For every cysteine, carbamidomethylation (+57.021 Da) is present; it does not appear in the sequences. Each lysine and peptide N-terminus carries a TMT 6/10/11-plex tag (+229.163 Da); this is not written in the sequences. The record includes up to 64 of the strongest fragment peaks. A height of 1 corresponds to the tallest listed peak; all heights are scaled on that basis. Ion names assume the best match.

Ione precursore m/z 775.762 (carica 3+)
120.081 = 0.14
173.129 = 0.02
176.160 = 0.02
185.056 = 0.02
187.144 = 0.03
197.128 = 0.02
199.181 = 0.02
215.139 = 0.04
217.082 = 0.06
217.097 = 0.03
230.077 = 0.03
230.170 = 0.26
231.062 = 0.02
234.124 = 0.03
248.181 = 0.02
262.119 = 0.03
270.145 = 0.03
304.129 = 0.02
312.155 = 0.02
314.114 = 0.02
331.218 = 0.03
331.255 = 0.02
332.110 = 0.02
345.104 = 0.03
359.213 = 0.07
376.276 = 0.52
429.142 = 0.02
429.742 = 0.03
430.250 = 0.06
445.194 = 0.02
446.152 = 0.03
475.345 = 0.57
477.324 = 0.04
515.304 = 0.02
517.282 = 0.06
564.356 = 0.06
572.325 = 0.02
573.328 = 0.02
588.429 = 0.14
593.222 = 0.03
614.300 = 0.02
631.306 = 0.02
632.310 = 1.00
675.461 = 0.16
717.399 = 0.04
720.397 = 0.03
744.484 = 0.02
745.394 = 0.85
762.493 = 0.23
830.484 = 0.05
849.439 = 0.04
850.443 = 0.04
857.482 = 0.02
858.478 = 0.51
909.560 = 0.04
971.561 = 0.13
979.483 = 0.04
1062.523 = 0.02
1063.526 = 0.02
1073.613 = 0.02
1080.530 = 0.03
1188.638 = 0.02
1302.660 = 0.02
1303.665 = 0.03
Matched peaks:
- 376.276: y1+
- 475.345: y2+
- 588.429: y3+
- 675.461: y4+
- 762.493: y5+
- 909.560: y6+
- 359.213: b1+
- 430.250: b2+
- 517.282: b3+
- 632.310: b4+
- 745.394: b5+
- 858.478: b6+
- 971.561: b7+
- 1302.660: b10+
- 744.484: y5-H2O+
- 614.300: b4-H2O+
- 331.218: a1+
- 717.399: a5+
- 830.484: a6+
- 187.144: int LT-CO
- 197.128: int LT-H2O
- 215.139: int LT
- 217.082: int TD
- 230.077: int DN
- 231.062: int DD
- 234.124: int NF-CO
- 262.119: int NF
- 332.110: int TDD
- 345.104: int DDN
- 445.194: int LTDD
- 446.152: int TDDN
- 120.081: F immonium
- 230.170: whole tag
Rank 1: EASDIILTDDNFSSIVK
Estimated probability: 99%
PTMs: only the fixed ones
Chemical formula: C97[13C]8H171N21[15N]2O35
Backbone bonds with an ion: 14 of 16
Residues whose order the peaks leave open: T8-D10

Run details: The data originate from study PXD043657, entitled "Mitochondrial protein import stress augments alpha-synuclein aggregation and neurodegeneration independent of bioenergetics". Species of origin: Mus musculus. Conditions of this sample: material: spinal cord, Triton X-100 insoluble fraction; extract: 0.5% Triton X-100 insoluble fraction. Proteins were proteolysed with trypsin. Spectra were acquired on Orbitrap Fusion Lumos.